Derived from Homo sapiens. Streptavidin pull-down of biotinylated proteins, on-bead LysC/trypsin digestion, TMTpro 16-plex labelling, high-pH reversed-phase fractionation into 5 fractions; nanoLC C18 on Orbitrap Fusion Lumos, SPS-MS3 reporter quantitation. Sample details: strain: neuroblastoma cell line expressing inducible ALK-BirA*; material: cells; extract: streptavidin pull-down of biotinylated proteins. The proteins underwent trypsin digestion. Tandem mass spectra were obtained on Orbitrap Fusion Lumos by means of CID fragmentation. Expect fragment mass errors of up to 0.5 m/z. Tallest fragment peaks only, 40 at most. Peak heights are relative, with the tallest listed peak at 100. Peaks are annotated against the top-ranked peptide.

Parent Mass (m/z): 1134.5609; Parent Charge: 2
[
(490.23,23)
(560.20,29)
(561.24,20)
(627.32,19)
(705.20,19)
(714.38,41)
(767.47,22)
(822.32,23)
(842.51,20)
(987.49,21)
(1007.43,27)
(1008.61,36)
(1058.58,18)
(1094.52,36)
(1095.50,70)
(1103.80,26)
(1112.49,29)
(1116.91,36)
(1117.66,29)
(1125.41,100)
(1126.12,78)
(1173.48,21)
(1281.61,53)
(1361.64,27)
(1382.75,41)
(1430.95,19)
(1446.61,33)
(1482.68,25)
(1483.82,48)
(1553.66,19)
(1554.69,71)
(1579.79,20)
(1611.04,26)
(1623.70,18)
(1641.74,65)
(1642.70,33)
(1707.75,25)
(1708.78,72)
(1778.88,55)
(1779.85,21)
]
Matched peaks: 1125.41 = precursor-H2O++ | 714.38 = b4 | 1094.52 = y11 | 560.20 = y6 | 1007.43 = y10 | 1707.75 = b13 | 1482.68 = y14 | 490.23 = b2 | 822.32 = y8 | 767.47 = b5-H2O | 987.49 = b7 | 1173.48 = b8 | 627.32 = b3 | 1553.66 = y15 | 1623.70 = y16-NH3
Assignment: (+304.21)-NAHSATTWSGQYVGGAEAR picked at isotope +1
How sure: 0.90
Could also be: none in contention
Elemental formula: C91[13C]7H148N28[15N]2O32 | Monoisotopic mass: 2266.1051 Da | Cleavages seen: 9 of 18 | Observed mass: 2267.107 Da (M+1 peak) | Stretches of unproven order: N1-A2, G10-Q11, Y12-V13, G14-R19